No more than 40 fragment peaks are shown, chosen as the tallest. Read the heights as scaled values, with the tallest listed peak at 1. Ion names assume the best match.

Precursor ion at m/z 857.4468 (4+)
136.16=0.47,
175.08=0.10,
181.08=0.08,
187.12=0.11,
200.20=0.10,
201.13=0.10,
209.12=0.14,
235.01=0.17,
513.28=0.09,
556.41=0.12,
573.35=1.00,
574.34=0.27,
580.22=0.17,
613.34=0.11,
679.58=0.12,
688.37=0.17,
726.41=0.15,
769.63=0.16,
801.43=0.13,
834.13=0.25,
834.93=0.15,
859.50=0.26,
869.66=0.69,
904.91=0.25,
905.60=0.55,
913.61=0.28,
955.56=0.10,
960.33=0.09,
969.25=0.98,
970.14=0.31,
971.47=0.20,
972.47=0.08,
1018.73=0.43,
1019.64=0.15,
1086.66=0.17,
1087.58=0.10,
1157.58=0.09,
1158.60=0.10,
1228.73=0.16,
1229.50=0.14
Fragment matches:
y1 +R: 175.08
y5: 573.35
y6 +D: 688.37
y7 +L: 801.43
y9 +LG: 971.47
y10 +D: 1086.66
y11 +A: 1157.58
b2 +HA: 209.12
b6: 613.34
b7 +L: 726.41
b14++: 769.63
b15++ +E: 834.13
b16++ +A: 869.66
b16+++: 580.22
b17++ +A: 904.91
b18++ +Q: 969.25
b19++ +V: 1018.73
b19+++: 679.58
a2: 181.08
y12 or b23++: 1228.73
immonium Y: 136.16
y5 M+1: 574.34
y9 M+1: 972.47
y10 M+1: 1087.58
Candidates, best first: {"HAYGALLLEQGRVEEAAQVYAADLGLDPTLSR": "99%"}
Molecular formula: C151H240N42O49 | Precursor mass error: +0.0 ppm | Intensity explained: 70% | Bonds covered: 16 of 31 | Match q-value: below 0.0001 | Observed mass: 3425.758 Da

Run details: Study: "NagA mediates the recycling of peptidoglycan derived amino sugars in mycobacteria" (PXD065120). Sample species: Mycolicibacterium smegmatis. The sample: material: whole cells; medium: Middlebrook 7H9; time: mid-exponential phase (OD600 0.8); genotype: nagA deletion mutant. The digestion used trypsin. Instrument | Orbitrap Fusion. Low-resolution MS/MS; allow 0.5 m/z on fragment masses.